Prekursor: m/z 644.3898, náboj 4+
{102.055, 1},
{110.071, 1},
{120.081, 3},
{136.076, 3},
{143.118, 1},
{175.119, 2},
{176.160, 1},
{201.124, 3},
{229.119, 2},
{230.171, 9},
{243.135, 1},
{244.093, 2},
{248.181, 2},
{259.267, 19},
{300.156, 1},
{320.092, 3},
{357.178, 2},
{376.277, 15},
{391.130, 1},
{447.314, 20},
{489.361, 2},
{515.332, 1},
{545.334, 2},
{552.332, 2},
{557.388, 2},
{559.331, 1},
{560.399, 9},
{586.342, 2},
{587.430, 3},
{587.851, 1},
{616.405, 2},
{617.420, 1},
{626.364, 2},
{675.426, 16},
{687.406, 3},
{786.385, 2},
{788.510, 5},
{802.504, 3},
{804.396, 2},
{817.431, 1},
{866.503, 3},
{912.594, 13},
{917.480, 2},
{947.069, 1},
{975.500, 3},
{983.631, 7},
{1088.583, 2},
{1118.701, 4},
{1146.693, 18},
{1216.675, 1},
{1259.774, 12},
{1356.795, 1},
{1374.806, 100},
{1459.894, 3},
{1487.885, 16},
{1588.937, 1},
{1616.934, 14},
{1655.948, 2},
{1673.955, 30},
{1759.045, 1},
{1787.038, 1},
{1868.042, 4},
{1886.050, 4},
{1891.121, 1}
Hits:
1. (+229.16)-K(+229.16)PIDAYLDIEGIIDIAK(+229.16) (confident)
Mods: a TMT 6/10/11-plex tag on the N-terminus, a TMT 6/10/11-plex tag on K1 and a TMT 6/10/11-plex tag on K17
Formula: C111[13C]12H203N22[15N]3O33
Monoisotopic mass: 2573.5289 Da
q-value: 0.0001
Organism: Bacillus subtilis
Observed mass: 2573.530 Da
Matched peaks:
  376.277 y1+
  447.314 y2+
  560.399 y3+
  675.426 y4+
  788.510 y5+
  587.430 b1+
  912.594 b4+
  983.631 b5+
  1146.693 b6+
  1259.774 b7+
  1374.806 b8+
  1487.885 b9+
  1616.934 b10+
  1673.955 b11+
  1787.038 b12+
  1356.795 b8-H2O+
  1655.948 b11-H2O+
  1118.701 a6+
  1459.894 a9+
  1588.937 a10+
  1759.045 a12+
  201.124 ID-CO internal
  229.119 ID internal
  243.135 IE internal
  300.156 IDA internal
  102.055 imm E
  136.076 imm Y
  230.171 intact tag

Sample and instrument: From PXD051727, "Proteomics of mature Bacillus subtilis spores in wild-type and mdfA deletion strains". Organism(s): Bacillus subtilis PY79. Spores lysed in 8 M urea, reduced with TCEP, alkylated with chloroacetamide, digested with LysC and trypsin, C18 desalted, TMT10plex labelled, high-pH reversed-phase fractionated into 8 fractions; nano-UPLC C18 with Orbitrap Fusion Lumos HCD data-dependent acquisition. Sample details: strain: PY79; material: mature spores; extract: high pH reversed-phase peptide fraction; fraction: 5. Digest: trypsin.